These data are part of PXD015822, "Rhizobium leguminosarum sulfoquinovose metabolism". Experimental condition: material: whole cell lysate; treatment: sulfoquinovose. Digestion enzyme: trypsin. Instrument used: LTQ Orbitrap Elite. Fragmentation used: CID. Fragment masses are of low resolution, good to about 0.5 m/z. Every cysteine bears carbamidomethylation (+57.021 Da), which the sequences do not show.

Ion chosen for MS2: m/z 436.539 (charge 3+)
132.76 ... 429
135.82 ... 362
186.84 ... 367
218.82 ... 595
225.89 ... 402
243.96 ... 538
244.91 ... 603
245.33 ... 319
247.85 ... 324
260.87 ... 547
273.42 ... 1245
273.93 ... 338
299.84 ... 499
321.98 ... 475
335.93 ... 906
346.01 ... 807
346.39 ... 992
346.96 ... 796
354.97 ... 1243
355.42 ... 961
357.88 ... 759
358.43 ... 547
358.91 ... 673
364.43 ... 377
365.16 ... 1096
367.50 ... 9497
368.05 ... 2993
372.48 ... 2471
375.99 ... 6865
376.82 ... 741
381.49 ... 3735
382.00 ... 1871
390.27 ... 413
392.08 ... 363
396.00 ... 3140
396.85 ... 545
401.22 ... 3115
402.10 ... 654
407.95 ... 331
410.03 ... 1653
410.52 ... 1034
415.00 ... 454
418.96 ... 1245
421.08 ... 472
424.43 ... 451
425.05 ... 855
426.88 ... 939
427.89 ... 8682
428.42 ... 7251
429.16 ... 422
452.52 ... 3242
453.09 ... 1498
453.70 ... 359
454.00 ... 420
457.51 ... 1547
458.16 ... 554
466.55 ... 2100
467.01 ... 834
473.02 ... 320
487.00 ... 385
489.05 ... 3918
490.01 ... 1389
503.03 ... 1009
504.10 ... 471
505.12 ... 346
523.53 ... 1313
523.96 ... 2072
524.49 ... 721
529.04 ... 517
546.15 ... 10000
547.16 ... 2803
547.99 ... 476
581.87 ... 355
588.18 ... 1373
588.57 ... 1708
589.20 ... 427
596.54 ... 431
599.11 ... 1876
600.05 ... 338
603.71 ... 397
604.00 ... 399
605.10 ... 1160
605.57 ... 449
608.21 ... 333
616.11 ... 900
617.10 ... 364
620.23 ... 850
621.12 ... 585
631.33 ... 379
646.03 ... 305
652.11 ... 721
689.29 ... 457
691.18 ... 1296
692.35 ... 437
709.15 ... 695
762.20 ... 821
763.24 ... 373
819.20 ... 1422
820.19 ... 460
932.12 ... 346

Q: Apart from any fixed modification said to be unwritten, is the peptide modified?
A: No modification to report.

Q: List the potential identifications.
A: TLHSCYGLDKN
Confidence: secure, 99%

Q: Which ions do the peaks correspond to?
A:
y(2)-NH3	243.96
y(5)++	273.42
y(6)-H2O++	346.01
y(6)++	354.97
y(9)+++	365.16
y(3)	375.99
y(3) isotope	376.82
b(6)++	381.49
b(7)-H2O++	401.22
b(7)++	410.03
b(4)-H2O	421.08
b(8)++	466.55
y(4)	489.05
y(4) isotope	490.01
b(9)++	523.96
y(5)	546.15
b(10)++	588.57
b(5)	599.11
b(5) isotope	600.05
y(10)++	603.71
y(6)-H2O	691.18
y(6)-H2O isotope	692.35
y(6)	709.15
b(6)	762.20
b(6) isotope	763.24
b(7)	819.20
b(7) isotope	820.19

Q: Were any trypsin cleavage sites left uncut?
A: Total missed: 1 (after K10).

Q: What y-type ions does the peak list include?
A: y3, y4, y5, y6, y9 and y10.

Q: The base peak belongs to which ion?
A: m/z 546.15: y(5), the last 5 residues (GLDKN), charge 1+.